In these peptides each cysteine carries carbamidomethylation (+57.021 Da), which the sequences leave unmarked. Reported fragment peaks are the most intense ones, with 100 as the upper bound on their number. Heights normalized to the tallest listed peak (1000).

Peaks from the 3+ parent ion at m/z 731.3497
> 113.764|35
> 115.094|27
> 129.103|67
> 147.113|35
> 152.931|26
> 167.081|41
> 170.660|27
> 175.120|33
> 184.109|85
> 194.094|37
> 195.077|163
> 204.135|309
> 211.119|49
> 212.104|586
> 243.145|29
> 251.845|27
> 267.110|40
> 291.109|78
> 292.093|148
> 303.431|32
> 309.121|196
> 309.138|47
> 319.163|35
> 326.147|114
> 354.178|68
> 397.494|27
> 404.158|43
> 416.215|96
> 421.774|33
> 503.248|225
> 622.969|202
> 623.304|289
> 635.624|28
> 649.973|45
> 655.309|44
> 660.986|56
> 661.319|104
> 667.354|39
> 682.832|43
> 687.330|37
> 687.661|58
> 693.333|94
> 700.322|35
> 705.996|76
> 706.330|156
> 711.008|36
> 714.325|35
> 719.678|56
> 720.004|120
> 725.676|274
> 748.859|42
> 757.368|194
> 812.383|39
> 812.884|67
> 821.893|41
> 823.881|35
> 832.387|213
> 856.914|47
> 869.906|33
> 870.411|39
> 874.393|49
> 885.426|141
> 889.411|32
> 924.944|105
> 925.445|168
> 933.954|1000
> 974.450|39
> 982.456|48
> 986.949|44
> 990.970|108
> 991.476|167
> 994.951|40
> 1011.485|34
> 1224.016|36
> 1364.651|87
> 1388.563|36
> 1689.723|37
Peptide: NPNPGAQPERKEQQDSPDGK
Estimated probability: 99%
Modifications: none
Mass error: +0.9 ppm
Share of listed intensity explained: 70%
Cleavages seen: 12 of 19
Observed mass: 2191.027 Da
Labelled peaks: 129.103 is y_1-H2O, 147.113 is y_1, 184.109 is a_2, 194.094 is b_2-H2O, 195.077 is b_2-NH3, 204.135 is y_2, 212.104 is b_2, 309.121 is b_3-NH3, 319.163 is y_3, 326.147 is b_3, 354.178 is internal PGAQ, 416.215 is y_4, 503.248 is y_5, 622.969 is y_17+++, 623.304 is y_17+++ 13C, 660.986 is y_18+++, 661.319 is y_18+++ 13C, 693.333 is y_19+++, 700.322 is y_12-NH3++, 725.676 is p-NH3+++, 748.859 is y_13-NH3++, 757.368 is y_13++, 812.884 is y_14-NH3++, 856.914 is y_15++, 874.393 is y_8, 885.426 is y_16++, 924.944 is y_17-H2O++, 925.445 is y_17-NH3++, 933.954 is y_17++, 982.456 is y_18-NH3++, 990.970 is y_18++, 991.476 is y_18++ 13C, 994.951 is b_18++

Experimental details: Digestion protease: trypsin. Recorded on Q Exactive HF-X.